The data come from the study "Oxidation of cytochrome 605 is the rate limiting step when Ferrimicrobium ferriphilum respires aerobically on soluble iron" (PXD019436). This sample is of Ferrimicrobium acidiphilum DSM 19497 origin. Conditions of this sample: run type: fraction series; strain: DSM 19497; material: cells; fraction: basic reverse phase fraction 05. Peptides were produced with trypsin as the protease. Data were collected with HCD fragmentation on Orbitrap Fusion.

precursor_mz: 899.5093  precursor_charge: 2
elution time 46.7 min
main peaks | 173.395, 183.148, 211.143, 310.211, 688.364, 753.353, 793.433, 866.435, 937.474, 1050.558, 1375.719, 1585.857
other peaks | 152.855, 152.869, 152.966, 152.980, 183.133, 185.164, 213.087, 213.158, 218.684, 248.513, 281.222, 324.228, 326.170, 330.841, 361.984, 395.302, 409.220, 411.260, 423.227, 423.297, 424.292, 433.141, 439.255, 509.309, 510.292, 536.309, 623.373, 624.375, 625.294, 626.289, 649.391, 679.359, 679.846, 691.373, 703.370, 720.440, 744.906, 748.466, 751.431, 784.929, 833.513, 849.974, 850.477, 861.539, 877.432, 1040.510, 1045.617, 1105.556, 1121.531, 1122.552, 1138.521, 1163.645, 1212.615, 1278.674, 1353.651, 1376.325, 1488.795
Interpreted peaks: 409.220 -> y3 | 625.294 -> y5 | 753.353 -> y6 | 866.435 -> y7 | 937.474 -> y8 | 1050.558 -> y9 | 1163.645 -> y10 | 1278.674 -> y11 | 1375.719 -> y12 | 688.364 -> y12^2+ | 1488.795 -> y13 | 744.906 -> y13^2+ | 1585.857 -> y14 | 793.433 -> y14^2+ | 849.974 -> y15^2+ | 213.158 -> b2 | 310.211 -> b3 | 423.297 -> b4 | 748.466 -> b7 | 861.539 -> b8 | 679.359 -> y12-H2O^2+ | 679.846 -> y12-NH3^2+ | 185.164 -> a2 | 395.302 -> a4 | 183.148 -> LP-CO internal | 211.143 -> LP internal | 213.087 -> PD internal | 324.228 -> LPL internal | 326.170 -> LPD internal | 423.227 -> PLPD internal | 439.255 -> LPDL internal | 510.292 -> PDLIA internal | 536.309 -> PLPDL internal | 623.373 -> PDLIAI internal | 649.391 -> PLPDLI internal | 850.477 -> y15^2+ 13C
Assignment: VLPLPDLIAIQTDSFR
Match confidence: 0.99
PTMs: none; Chemical formula: C83H136N20O24; Calculated monoisotopic mass: 1797.0036 Da; Bond coverage: 12 of 15; From protein: DNA-directed RNA polymerase subunit beta (rpoB, A0A0D8FWV3); Location: 19-34; Protein's organism: Ferrimicrobium acidiphilum; Peptide ends: one end was not made by the enzyme